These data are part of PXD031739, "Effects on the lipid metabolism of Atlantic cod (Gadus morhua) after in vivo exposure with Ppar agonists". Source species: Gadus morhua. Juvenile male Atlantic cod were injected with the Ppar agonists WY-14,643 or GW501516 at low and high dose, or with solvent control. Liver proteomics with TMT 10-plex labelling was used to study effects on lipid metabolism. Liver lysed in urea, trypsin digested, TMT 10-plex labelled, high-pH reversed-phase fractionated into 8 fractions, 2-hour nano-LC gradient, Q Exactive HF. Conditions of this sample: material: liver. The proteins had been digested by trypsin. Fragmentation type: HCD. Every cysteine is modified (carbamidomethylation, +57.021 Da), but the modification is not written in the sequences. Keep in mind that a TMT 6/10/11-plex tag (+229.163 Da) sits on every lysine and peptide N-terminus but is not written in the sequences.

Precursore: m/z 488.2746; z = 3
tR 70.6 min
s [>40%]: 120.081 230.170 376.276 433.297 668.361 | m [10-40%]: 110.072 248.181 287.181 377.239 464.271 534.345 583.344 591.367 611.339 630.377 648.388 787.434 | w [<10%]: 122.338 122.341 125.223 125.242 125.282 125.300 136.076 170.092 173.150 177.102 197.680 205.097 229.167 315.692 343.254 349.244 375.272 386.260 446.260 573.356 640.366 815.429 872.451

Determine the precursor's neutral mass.
The expression (m/z − 1.00728) × 3 evaluates to 1461.802 Da.

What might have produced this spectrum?
FSFGFGGTGK
Probability correct: 0.99

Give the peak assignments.
Imm-F (120.081), internal FG-28 (177.102), internal FG (205.097), intact tag (230.170), y4-18(2+) (287.181), y5-18(2+) (315.692), a1 (349.244), y1 (376.276), b1 (377.239), y2 (433.297), b2-18 (446.260), b2 (464.271), y3 (534.345), y4-18 (573.356), a3 (583.344), y4 (591.367), b3 (611.339), y5-18 (630.377), a4 (640.366), y5 (648.388), b4 (668.361), a5 (787.434), b5 (815.429), b6 (872.451)